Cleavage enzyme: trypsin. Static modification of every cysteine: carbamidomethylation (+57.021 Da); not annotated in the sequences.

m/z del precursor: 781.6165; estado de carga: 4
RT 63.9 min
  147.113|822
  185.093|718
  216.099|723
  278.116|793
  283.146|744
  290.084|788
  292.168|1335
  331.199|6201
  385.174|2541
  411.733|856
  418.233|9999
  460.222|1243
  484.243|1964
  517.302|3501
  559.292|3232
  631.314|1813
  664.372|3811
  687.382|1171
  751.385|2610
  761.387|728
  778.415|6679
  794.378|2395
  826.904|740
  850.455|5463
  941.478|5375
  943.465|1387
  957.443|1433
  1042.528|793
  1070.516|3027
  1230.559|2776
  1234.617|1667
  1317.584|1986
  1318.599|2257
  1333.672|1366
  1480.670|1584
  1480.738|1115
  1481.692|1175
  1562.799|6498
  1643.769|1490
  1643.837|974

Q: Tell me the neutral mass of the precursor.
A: Result 3122.437 Da; calc: (m/z − 1.00728) × 4.

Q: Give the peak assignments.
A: y1 +K (147.113); y3 +PS (331.199); y4 +S (418.233); y5 +V (517.302); y6 +F (664.372); y7 +N (778.415); y8 +Y (941.478); y9 +E (1070.516); y10 +C (1230.559); y11 +S (1317.584); y12 +Y (1480.670); b2 +YK (292.168); b6 (751.385); b7 +V (850.455); b11 (1234.617); b12 +V (1333.672); b13 +F (1480.738); b14 +Y (1643.837); y7-NH3 (761.387); internal-SP (185.093); internal-SQ (216.099); internal-YN (278.116); internal-CE (290.084); internal-PTGE (385.174); internal-PFSQ (460.222); internal-PTGEV (484.243); internal-PFSQV (559.292); internal-PTGEVF (631.314); y11 isotope (1318.599)

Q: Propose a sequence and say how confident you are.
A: YKPFSQVPTGEVFYYSCEYNFVSPSK
Assignment confidence: secure, 99%

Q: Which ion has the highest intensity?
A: The ion y4 accounts for m/z 418.233: the last 4 residues (SPSK), charge 1+.

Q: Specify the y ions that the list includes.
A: y1, y3, y4, y5, y6, y7, y8, y9, y10, y11 and y12.